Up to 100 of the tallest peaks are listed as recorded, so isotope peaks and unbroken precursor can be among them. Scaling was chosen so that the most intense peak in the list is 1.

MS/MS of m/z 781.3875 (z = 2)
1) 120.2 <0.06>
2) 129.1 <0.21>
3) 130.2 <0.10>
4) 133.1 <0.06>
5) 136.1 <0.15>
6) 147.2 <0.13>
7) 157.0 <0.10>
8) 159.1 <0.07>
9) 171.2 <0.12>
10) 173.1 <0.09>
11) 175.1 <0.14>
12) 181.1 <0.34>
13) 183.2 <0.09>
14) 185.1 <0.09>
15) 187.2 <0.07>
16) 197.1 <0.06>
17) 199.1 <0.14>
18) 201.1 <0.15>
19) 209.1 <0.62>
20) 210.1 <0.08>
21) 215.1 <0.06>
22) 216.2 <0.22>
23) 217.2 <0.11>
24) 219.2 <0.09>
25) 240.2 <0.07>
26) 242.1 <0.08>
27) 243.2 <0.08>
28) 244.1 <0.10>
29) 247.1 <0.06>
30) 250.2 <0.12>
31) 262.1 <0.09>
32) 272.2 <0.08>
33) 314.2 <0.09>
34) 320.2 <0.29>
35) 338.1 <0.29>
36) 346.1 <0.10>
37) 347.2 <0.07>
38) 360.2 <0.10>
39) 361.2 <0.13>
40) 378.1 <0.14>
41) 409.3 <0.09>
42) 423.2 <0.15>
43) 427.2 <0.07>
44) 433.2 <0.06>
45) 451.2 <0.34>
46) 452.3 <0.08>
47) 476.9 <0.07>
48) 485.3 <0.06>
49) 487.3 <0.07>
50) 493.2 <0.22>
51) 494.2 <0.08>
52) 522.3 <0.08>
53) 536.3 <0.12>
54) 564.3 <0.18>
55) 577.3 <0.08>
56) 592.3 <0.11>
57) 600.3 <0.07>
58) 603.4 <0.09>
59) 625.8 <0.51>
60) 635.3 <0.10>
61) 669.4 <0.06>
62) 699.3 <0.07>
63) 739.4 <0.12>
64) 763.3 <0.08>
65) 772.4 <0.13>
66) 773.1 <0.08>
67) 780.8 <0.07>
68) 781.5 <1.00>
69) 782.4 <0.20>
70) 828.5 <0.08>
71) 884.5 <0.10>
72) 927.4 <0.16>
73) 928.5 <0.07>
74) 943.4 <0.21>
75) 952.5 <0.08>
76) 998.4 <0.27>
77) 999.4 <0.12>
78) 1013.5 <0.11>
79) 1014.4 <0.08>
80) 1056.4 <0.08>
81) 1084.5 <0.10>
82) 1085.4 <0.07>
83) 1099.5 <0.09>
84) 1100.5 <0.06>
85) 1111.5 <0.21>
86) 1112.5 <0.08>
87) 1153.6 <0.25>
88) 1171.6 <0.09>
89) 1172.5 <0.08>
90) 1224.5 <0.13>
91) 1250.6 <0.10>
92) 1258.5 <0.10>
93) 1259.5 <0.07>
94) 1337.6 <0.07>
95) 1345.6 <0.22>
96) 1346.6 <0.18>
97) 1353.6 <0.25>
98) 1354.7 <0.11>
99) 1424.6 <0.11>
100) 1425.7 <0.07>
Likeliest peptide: HAELIASTFVDQCK
Probability: 0.99
Alternatives: nothing close
PTMs: none
Elemental formula: C68H108N18O22S
Error: -0.1 ppm
Matched intensity: 42%
Bond coverage: 12 of 13
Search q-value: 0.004
From protein: Ataxin-10 (ATXN10, Q9UBB4)
Position in protein: 271-284
Taxon: Homo sapiens
Assigned peaks: y1 (147.2), y2 (250.2), y3 (378.1), y4 (493.2), y5 (592.3), y6 (739.4), y8 (927.4), y9 (998.4), y10 (1111.5), y11 (1224.5), y12 (1353.6), y13 (1424.6), b2 (209.1), b3 (338.1), b4 (451.2), b5 (564.3), b6 (635.3), y1-H2O (129.1), y3-H2O (360.2), b3-H2O (320.2), b4-H2O (433.2), b9-H2O (952.5), a2 (181.1), a4 (423.2), a5 (536.3), p-H2O(2+) (772.4), immonium F (120.2), b4 isotope (452.3), y4 isotope (494.2), y8 isotope (928.5), y9 isotope (999.4), y10 isotope (1112.5), y12 isotope (1354.7), y13 isotope (1425.7)

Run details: Sample source (organism): Homo sapiens. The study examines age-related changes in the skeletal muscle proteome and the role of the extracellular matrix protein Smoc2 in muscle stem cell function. Proteolysis was carried out with trypsin. The data come from Orbitrap Fusion Lumos. MS2 resolution: low (0.5 m/z tolerance).